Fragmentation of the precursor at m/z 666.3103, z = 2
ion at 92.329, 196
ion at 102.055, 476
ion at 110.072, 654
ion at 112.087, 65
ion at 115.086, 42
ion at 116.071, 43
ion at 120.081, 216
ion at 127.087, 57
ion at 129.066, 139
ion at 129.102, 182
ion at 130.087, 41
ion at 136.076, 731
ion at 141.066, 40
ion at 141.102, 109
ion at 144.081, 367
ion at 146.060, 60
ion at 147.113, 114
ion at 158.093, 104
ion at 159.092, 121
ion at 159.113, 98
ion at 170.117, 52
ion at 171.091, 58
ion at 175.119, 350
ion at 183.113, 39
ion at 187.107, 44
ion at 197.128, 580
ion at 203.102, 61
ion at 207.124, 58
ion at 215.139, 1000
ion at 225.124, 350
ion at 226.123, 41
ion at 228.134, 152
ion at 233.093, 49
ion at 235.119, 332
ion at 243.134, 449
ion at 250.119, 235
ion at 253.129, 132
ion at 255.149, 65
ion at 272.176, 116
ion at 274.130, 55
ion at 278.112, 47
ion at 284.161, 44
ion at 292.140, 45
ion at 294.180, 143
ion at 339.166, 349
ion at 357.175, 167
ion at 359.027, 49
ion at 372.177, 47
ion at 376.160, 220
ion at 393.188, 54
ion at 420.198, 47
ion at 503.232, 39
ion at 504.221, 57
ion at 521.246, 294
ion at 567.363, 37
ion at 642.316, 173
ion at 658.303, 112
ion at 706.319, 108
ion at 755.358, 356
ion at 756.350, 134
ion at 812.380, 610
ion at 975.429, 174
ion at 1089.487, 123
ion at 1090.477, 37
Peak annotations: 175.119 = y1 +R | 393.188 = y2 +W[+31.9898] | 521.246 = y3 +Q | 658.303 = y4 +H | 755.358 = y5 +P | 812.380 = y6 +G | 1089.487 = y8 +NY | 243.134 = b2 +EL | 357.175 = b3 +N | 158.093 = y1-NH3 | 376.160 = y2-NH3 | 503.232 = y3-H2O | 504.221 = y3-NH3 | 225.124 = b2-H2O | 339.166 = b3-H2O | 102.055 = a1 | 215.139 = a2 | 207.124 = PH-CO internal | 228.134 = LN internal | 235.119 = PH internal | 250.119 = NY-CO internal | 278.112 = NY internal | 292.140 = GPH internal | 420.198 = GPHQ internal | 110.072 = imm H | 112.087 = imm R-NH3 | 136.076 = imm Y | 159.092 = imm W
Top candidate: ELNYGPHQW[+31.9898]R
Assignment confidence: probable, 90%
Lower-ranked matches: n/a
Formula: C59H82N18O18
Precursor error: +0.4 ppm
Matched intensity: 66%
Precursor neutral mass: 1330.606 Da
Order taken from the database: E1-L2

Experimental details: Proteolysis: trypsin. Precursors were fragmented using HCD.